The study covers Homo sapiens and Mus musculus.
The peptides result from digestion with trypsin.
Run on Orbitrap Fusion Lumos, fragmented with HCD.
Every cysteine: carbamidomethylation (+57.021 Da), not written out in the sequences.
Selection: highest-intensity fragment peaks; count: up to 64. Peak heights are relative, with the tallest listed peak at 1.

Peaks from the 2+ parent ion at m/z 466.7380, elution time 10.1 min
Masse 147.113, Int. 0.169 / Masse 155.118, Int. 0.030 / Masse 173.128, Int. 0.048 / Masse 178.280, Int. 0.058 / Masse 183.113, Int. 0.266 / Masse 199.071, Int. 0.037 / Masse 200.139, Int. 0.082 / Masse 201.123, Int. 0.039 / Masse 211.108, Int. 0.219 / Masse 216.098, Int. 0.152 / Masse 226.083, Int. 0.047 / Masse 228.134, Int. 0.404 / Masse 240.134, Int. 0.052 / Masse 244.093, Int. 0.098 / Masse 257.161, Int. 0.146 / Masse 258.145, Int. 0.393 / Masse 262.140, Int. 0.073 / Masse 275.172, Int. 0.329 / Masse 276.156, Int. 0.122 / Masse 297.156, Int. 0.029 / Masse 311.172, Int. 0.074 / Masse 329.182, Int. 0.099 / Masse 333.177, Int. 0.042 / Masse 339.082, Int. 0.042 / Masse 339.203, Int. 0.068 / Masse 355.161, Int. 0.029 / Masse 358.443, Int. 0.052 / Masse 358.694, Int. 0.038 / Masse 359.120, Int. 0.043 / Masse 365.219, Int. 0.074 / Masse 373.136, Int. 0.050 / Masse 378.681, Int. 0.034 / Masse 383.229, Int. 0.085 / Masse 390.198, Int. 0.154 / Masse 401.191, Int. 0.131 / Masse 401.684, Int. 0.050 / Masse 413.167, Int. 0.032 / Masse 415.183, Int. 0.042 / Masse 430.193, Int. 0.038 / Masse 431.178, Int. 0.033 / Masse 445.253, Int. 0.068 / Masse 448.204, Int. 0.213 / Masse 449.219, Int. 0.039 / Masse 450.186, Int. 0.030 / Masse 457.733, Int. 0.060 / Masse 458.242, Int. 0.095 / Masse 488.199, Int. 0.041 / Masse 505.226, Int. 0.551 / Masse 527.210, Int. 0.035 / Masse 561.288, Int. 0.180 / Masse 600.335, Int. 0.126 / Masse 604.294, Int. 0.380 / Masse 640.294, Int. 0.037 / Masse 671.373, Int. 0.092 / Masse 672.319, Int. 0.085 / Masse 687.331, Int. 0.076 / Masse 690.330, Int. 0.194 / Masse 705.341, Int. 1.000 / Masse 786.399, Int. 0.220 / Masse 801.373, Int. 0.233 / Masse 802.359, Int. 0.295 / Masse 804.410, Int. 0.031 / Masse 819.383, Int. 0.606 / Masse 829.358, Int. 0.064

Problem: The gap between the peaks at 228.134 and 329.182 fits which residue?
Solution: For a gap of 101.048, the match is threonine (T), with residue mass 101.048.

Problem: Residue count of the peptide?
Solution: 8 residues in total.

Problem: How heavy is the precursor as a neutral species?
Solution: Result 931.461 Da; calc: (m/z − 1.00728) × 2.

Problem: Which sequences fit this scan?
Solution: LNTVDDQK
Estimated confidence: 99%
Alternatives: none in contention

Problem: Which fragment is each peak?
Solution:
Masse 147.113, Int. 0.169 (y1) / Masse 155.118, Int. 0.030 (none) / Masse 173.128, Int. 0.048 (int TV-CO) / Masse 178.280, Int. 0.058 (none) / Masse 183.113, Int. 0.266 (int TV-H2O) / Masse 199.071, Int. 0.037 (none) / Masse 200.139, Int. 0.082 (a2) / Masse 201.123, Int. 0.039 (int TV) / Masse 211.108, Int. 0.219 (b2-NH3) / Masse 216.098, Int. 0.152 (int NT) / Masse 226.083, Int. 0.047 (none) / Masse 228.134, Int. 0.404 (b2) / Masse 240.134, Int. 0.052 (none) / Masse 244.093, Int. 0.098 (none) / Masse 257.161, Int. 0.146 (y2-H2O) / Masse 258.145, Int. 0.393 (y2-NH3) / Masse 262.140, Int. 0.073 (none) / Masse 275.172, Int. 0.329 (y2) / Masse 276.156, Int. 0.122 (none) / Masse 297.156, Int. 0.029 (none) / Masse 311.172, Int. 0.074 (b3-H2O) / Masse 329.182, Int. 0.099 (b3) / Masse 333.177, Int. 0.042 (none) / Masse 339.082, Int. 0.042 (none) / Masse 339.203, Int. 0.068 (none) / Masse 355.161, Int. 0.029 (none) / Masse 358.443, Int. 0.052 (none) / Masse 358.694, Int. 0.038 (none) / Masse 359.120, Int. 0.043 (int DDQ) / Masse 365.219, Int. 0.074 (none) / Masse 373.136, Int. 0.050 (none) / Masse 378.681, Int. 0.034 (none) / Masse 383.229, Int. 0.085 (none) / Masse 390.198, Int. 0.154 (y3) / Masse 401.191, Int. 0.131 (y7-H2O²⁺) / Masse 401.684, Int. 0.050 (y7-NH3²⁺) / Masse 413.167, Int. 0.032 (none) / Masse 415.183, Int. 0.042 (none) / Masse 430.193, Int. 0.038 (int NTVD) / Masse 431.178, Int. 0.033 (int TVDD) / Masse 445.253, Int. 0.068 (none) / Masse 448.204, Int. 0.213 (none) / Masse 449.219, Int. 0.039 (none) / Masse 450.186, Int. 0.030 (none) / Masse 457.733, Int. 0.060 (p-H2O²⁺) / Masse 458.242, Int. 0.095 (none) / Masse 488.199, Int. 0.041 (y4-NH3) / Masse 505.226, Int. 0.551 (y4) / Masse 527.210, Int. 0.035 (none) / Masse 561.288, Int. 0.180 (none) / Masse 600.335, Int. 0.126 (none) / Masse 604.294, Int. 0.380 (y5) / Masse 640.294, Int. 0.037 (b6-H2O) / Masse 671.373, Int. 0.092 (none) / Masse 672.319, Int. 0.085 (none) / Masse 687.331, Int. 0.076 (y6-H2O) / Masse 690.330, Int. 0.194 (none) / Masse 705.341, Int. 1.000 (y6) / Masse 786.399, Int. 0.220 (none) / Masse 801.373, Int. 0.233 (y7-H2O) / Masse 802.359, Int. 0.295 (y7-NH3) / Masse 804.410, Int. 0.031 (none) / Masse 819.383, Int. 0.606 (y7) / Masse 829.358, Int. 0.064 (none)
Further peaks fit a co-eluting peptide: NEELGDEK [z=2] - 244.093 is b2, 276.156 is y2, 373.136 is b3, 448.204 is y4, 561.288 is y5, 690.330 is y6